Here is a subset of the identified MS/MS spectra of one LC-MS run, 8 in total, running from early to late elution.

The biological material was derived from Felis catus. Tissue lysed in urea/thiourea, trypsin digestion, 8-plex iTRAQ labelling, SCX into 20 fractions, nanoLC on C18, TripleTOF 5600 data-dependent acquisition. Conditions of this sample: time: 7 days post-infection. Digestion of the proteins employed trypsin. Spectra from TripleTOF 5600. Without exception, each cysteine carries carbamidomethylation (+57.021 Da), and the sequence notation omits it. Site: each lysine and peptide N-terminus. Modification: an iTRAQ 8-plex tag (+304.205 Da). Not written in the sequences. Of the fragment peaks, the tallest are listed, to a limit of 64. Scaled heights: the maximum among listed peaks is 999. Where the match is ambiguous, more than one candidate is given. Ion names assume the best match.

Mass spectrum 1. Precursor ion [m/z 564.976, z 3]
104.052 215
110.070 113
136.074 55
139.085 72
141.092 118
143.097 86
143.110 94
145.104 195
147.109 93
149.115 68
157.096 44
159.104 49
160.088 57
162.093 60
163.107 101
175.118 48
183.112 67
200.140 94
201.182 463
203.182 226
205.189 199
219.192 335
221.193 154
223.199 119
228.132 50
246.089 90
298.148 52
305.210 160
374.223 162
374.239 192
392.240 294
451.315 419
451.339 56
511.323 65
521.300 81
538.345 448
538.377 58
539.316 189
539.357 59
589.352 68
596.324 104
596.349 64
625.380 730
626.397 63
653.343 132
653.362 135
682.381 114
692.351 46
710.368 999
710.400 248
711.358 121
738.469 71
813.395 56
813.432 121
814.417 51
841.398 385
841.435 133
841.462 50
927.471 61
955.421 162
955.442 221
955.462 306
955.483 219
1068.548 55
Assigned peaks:
y1 +K: 451.315
y2 +S: 538.345
y3 +S: 625.380
y4 +L: 738.469
b1 +S: 392.240
b2 +F: 539.316
b3 +G: 596.324
b4 +G: 653.362
b5 +G: 710.368
b7 +MN: 955.462
b8 +L: 1068.548
b2-H2O: 521.300
a2: 511.323
a5: 682.381
int NL-CO: 200.140
int NL: 228.132
int MN: 246.089
imm(M): 104.052
whole tag: 305.210
First choice: SFGGGMNLSSK, almost certain
Modifications: only the fixed ones
Elemental formula: C59[13C]14H121N19[15N]2O22S
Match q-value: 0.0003
Residues whose order the peaks leave open: M6-N7

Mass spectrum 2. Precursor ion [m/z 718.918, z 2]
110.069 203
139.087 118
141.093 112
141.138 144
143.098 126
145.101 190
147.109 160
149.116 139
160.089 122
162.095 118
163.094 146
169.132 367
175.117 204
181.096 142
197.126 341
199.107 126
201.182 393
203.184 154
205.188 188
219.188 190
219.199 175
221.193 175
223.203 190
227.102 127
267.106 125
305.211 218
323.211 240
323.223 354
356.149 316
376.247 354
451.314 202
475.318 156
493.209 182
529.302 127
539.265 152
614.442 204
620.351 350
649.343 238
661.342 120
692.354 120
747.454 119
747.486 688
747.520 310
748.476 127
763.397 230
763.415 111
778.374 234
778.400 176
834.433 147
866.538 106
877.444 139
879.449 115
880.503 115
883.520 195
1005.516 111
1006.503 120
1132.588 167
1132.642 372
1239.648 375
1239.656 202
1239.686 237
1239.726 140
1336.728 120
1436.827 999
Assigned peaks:
y1 +K: 451.314
b1 +A: 376.247
b2 +V: 475.318
p: 1436.827
whole tag: 305.211
First choice: AVNYFSK, highly likely
Modifications: only the fixed ones
Elemental formula: C53[13C]14H105N15[15N]2O17
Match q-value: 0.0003
Residues whose order the peaks leave open: N3-S6

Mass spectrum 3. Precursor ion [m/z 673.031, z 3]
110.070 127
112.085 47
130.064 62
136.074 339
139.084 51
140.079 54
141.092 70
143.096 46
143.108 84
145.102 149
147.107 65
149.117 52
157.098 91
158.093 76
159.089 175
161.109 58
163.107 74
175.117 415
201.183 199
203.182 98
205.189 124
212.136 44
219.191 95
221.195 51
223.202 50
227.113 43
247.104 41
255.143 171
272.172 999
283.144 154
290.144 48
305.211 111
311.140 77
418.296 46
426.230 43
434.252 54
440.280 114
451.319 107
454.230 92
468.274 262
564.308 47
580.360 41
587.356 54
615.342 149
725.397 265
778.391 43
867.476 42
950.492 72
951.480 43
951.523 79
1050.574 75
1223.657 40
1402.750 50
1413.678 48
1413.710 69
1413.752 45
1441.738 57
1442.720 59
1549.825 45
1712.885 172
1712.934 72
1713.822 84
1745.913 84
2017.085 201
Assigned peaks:
y1 +R: 175.117
y2 +P: 272.172
y7: 725.397
y13: 1402.750
y14 +F: 1549.825
b1 +Y: 468.274
b2 +F: 615.342
b5 +YTA: 950.492
b13: 1745.913
y1-NH3: 158.093
y2-NH3: 255.143
y10-NH3: 1050.574
a1: 440.280
a2: 587.356
p: 2017.085
int FY-CO: 283.144
int FY: 311.140
int PGLGE: 454.230
imm(Y): 136.074
whole tag: 305.211
First choice: YFYTAVSRPGLGEPR, highly likely
Modifications: only the fixed ones
Elemental formula: C86[13C]7H141N24[15N]O25
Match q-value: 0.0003
Residues whose order the peaks leave open: Y3-A5, V6-R8, P9-E13

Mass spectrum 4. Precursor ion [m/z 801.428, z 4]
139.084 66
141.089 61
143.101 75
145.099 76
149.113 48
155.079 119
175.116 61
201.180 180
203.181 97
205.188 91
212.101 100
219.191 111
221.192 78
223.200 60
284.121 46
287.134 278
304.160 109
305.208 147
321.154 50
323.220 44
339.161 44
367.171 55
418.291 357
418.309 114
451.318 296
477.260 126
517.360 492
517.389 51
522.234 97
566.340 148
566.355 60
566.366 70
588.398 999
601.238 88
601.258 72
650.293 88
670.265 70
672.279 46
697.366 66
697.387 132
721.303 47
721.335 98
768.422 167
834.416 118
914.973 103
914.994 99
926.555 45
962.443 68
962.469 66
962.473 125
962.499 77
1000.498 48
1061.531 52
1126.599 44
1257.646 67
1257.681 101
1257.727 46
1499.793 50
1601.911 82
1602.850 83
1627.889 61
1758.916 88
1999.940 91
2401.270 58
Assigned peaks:
y1 +K: 451.318
y2 +D: 566.340
y3 +M: 697.387
y4 +A: 768.422
y14++: 914.973
b1 +L: 418.291
b2 +V: 517.360
b3 +A: 588.398
b15: 1758.916
b7-H2O: 926.555
b10-H2O: 1257.646
int PGE: 284.121
int THQ: 367.171
int PGTTED: 601.238
First choice: LVAPGTTEDSVPGETHQALQVAMDK, highly likely
Modifications: only the fixed ones
Elemental formula: C124[13C]14H228N36[15N]2O46S
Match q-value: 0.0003
Residues whose order the peaks leave open: P4-V11, P12-T15, H16-V21

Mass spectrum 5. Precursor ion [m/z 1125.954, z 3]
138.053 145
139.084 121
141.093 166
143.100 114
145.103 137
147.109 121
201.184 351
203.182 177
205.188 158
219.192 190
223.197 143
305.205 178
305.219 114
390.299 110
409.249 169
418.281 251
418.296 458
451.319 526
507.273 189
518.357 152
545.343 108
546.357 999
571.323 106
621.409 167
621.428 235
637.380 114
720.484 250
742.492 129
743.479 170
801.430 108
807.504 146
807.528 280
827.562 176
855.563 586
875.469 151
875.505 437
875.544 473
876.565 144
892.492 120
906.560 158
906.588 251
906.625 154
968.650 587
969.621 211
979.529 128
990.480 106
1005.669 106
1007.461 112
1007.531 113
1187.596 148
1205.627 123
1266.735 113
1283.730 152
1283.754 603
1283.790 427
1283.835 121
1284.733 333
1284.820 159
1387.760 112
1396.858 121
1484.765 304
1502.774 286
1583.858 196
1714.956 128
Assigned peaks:
y1 +K: 451.319
y3 +GI: 621.428
y4 +V: 720.484
y5 +S: 807.528
y6 +V: 906.588
y7 +V: 1005.669
b2 +SD: 507.273
b5 +TQR: 892.492
b6 +D: 1007.531
b8 +PT: 1205.627
b11 +PLS: 1502.774
b12++ +V: 801.430
b13 +L: 1714.956
b5-NH3: 875.469
b6-NH3: 990.480
b8-H2O: 1187.596
b11-H2O: 1484.765
b12-H2O: 1583.858
int PTPL: 409.249
First choice: SDTQRDPTPLSVLCGPDVQVVSVGIK, highly likely
Modifications: only the fixed ones
Elemental formula: C132[13C]14H247N39[15N]2O47S
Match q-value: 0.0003
Residues whose order the peaks leave open: S1-D2, T3-R5, P7-T8, P9-S11, C14-Q19, G24-I25

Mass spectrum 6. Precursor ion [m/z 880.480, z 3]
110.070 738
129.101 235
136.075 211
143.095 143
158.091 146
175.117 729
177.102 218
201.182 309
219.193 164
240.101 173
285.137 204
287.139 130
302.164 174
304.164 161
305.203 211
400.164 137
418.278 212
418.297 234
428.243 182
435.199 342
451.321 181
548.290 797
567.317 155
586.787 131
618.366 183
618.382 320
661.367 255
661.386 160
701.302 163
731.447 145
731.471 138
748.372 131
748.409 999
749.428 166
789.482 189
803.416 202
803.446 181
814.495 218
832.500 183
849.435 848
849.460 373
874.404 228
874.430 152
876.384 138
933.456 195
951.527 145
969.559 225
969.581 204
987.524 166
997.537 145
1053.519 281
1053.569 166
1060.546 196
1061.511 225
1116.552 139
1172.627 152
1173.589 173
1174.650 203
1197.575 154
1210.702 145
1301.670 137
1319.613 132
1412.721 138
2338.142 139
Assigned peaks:
y1 +R: 175.117
y7: 803.416
y10 +LQE: 1173.589
y11 +Q: 1301.670
b1 +I: 418.297
b3 +AE: 618.382
b4 +I: 731.471
b5 +T: 832.500
b6 +H: 969.559
b8 +LQ: 1210.702
y1-NH3: 158.091
y12-NH3: 1412.721
b5-H2O: 814.495
b9-NH3++: 661.367
imm(H): 110.070
First choice: IAEITHLQQQLQEAQQMLGR, almost certain
Modifications: only the fixed ones
Elemental formula: C106[13C]7H191N34[15N]O35S
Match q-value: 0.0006
Residues whose order the peaks leave open: A2-E3, L7-Q8, L11-E13, A14-G19

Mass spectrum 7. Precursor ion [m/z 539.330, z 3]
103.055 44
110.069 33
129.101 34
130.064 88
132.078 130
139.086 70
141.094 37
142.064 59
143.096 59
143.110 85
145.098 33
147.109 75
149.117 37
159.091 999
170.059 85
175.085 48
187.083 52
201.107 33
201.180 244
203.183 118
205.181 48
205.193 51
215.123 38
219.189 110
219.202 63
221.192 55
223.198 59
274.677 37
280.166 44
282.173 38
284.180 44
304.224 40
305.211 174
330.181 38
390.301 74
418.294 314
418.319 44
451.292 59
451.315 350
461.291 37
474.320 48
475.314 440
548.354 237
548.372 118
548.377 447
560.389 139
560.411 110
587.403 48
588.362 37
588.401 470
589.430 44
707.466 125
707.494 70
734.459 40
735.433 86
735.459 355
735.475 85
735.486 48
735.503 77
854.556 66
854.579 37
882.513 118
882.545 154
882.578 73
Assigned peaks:
y1 +K: 451.315
y2 +P: 548.372
y3 +W: 734.459
b1 +I: 418.294
b2 +G: 475.314
b3 +L: 588.401
b4 +F: 735.475
b5 +F: 882.545
a1: 390.301
a3: 560.411
imm(W): 159.091
whole tag: 305.211
First choice: IGLFFWPK, almost certain
Modifications: only the fixed ones
Elemental formula: C68[13C]14H122N16[15N]2O15
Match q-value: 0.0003
Residues whose order the peaks leave open: none

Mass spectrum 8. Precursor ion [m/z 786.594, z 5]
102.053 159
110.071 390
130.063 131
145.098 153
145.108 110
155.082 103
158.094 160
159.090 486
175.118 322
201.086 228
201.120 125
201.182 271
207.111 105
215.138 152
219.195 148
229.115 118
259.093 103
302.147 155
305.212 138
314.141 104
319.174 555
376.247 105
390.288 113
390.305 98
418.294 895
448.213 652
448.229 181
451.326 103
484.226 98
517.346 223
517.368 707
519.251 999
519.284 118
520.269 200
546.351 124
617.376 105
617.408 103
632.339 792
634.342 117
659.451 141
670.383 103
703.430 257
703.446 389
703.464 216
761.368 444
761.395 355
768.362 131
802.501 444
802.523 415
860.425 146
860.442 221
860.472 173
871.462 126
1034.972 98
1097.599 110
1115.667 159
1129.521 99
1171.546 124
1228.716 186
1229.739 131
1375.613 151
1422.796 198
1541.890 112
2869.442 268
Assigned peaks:
y1 +R: 175.118
y3 +SG: 319.174
y4 +E: 448.213
y5 +A: 519.251
y6 +L: 632.339
y7 +E: 761.368
y8 +V: 860.442
b1 +L: 418.294
b2 +V: 517.368
b3 +W: 703.446
b4 +V: 802.523
b8: 1228.716
b10 +HG: 1422.796
b23: 2869.442
y1-NH3: 158.094
y3-NH3: 302.147
y11-H2O: 1171.546
a1: 390.305
int EA: 201.086
int EE: 259.093
imm(E): 102.053
imm(H): 110.071
imm(W): 159.090
whole tag: 305.212
First choice: LVWVPSELHGFEAAALRDEGEEEAEVELAESGR, highly likely
Modifications: only the fixed ones
Elemental formula: C165[13C]7H266N45[15N]O59
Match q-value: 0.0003
Residues whose order the peaks leave open: P5-L8, H9-G10, F11-E23, A24-E25, S31-G32